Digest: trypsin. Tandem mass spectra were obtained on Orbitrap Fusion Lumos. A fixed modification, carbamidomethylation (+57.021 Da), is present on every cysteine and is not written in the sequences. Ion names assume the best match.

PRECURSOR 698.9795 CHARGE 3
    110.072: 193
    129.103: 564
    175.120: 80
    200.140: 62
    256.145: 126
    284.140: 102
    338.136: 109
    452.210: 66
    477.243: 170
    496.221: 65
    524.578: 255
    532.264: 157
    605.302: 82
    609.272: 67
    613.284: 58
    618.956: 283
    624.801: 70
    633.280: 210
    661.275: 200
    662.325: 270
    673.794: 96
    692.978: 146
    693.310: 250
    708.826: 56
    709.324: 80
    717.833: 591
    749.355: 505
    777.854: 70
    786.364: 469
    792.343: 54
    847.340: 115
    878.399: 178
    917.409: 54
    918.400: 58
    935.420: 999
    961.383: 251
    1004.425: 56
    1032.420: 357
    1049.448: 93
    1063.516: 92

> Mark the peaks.
m/z 175.120: y1 +R
m/z 477.243: y4 +STN
m/z 605.302: y5 +Q
m/z 662.325: y6 +G
m/z 749.355: y7 +S
m/z 878.399: y8 +E
m/z 935.420: y9 +G
m/z 1063.516: y10 +K
m/z 532.264: y10 2+
m/z 624.801: y12 2+ +NA
m/z 717.833: y14 2+ +GE
m/z 786.364: y15 2+ +H
m/z 618.956: y17 3+ +PW
m/z 338.136: b3 +(pyro)-QEP
m/z 661.275: b5 +WH
m/z 847.340: b7 +GE
m/z 961.383: b8 +N
m/z 1032.420: b9 +A
m/z 609.272: b11 2+ +KG
m/z 673.794: b12 2+ +E
m/z 917.409: y9-H2O
m/z 918.400: y9-NH3
m/z 708.826: y14-H2O 2+
m/z 709.324: y14-NH3 2+
m/z 777.854: y15-NH3 2+
m/z 633.280: a5
m/z 1004.425: a9
m/z 692.978: precursor-H2O 3+
m/z 693.310: precursor-NH3 3+
m/z 200.140: int(AK)
m/z 256.145: int(PW-CO)
m/z 284.140: int(PW)
m/z 110.072: imm H

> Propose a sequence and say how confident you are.
(pyro)-QEPWHGENAKGESGQSTNR [99%]